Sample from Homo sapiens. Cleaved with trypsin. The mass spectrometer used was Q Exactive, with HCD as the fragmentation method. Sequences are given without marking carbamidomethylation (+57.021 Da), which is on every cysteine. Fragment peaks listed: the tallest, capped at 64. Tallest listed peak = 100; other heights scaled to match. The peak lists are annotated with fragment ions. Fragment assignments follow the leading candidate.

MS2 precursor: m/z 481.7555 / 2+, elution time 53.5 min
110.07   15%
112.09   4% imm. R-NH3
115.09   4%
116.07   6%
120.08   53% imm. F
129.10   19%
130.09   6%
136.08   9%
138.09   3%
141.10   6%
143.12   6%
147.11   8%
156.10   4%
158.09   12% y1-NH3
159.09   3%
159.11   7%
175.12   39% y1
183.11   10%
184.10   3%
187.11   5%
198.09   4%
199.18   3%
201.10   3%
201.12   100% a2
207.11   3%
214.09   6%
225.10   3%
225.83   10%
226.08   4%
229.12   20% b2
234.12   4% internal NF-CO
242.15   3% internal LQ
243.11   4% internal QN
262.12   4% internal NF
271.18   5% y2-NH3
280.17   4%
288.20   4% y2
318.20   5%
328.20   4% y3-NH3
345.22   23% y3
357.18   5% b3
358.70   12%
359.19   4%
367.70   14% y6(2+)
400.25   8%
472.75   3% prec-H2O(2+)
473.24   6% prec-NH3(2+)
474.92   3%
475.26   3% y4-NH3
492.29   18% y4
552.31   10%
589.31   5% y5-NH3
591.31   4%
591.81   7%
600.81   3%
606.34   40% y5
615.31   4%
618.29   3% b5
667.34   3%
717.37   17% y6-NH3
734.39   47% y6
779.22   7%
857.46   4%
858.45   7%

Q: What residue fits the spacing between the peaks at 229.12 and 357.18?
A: The two peaks differ by 128.06; this matches glutamine (Q), residue mass 128.06.

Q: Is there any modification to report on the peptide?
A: No modifications to list.

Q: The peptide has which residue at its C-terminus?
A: Arginine, symbol R.

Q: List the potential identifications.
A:
- DLQNFGLR 99%